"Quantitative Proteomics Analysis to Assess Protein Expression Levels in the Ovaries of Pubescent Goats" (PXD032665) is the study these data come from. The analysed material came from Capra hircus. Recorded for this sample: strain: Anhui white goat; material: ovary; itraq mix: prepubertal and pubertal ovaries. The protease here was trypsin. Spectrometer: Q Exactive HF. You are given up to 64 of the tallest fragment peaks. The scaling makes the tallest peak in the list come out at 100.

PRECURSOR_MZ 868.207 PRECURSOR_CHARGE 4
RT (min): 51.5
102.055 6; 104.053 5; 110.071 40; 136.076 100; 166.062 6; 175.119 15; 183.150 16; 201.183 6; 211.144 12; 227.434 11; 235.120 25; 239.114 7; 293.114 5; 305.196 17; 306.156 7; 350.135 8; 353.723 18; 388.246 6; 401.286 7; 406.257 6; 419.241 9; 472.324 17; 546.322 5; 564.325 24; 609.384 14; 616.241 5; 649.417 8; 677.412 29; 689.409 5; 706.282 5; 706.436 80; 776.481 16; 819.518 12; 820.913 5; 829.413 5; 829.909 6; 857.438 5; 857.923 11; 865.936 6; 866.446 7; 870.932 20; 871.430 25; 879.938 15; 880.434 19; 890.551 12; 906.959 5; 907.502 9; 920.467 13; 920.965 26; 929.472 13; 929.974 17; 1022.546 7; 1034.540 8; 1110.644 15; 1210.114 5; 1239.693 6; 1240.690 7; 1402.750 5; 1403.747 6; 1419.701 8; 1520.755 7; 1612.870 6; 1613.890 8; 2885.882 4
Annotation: y1 175.119 | y3 401.286 | y4 472.324 | y5 609.384 | y5^2 305.196 | y6 706.436 | y6^2 353.723 | y7 819.518 | y8 890.551 | y10 1110.644 | y11 1239.693 | y12 1402.750 | y14 1612.870 | b1 406.257 | b3 564.325 | b4 677.412 | b5 776.481 | b7 1022.546 | b12 1419.701 | b13 1520.755 | b14^2 829.413 | b15^2 879.938 | b16^2 929.472 | b18^2 1034.540 | y6-NH3 689.409 | b3-H2O 546.322 | b15-H2O^2 870.932 | b16-H2O^2 920.467 | a4 649.417 | int PI-CO 183.150 | int PI 211.144 | int PH 235.120 | int TH 239.114 | int YE 293.114 | int PHA 306.156 | int YEG 350.135 | int ALPH 419.241 | immonium E 102.055 | immonium M 104.053 | immonium H 110.071 | immonium Y 136.076 | b14^2+i 829.909 | b15-H2O^2+i 871.430 | b15^2+i 880.434 | b16-H2O^2+i 920.965 | b16^2+i 929.974 | y11+i 1240.690 | y12+i 1403.747
Interpretation: (+304.21)-TTGIVMDS(-18.01)GDGVTHTVPIYEGYALPHAILR
Estimated confidence: 0.35
Competing matches: (+304.21)-TTGIVMDSGD(-18.01)GVTHTVPIYEGYALPHAILR, 0.30; (+304.21)-TTGIVMDSGDGVT(-18.01)HTVPIYEGYALPHAILR, 0.20
Neutral mass: 3468.799 Da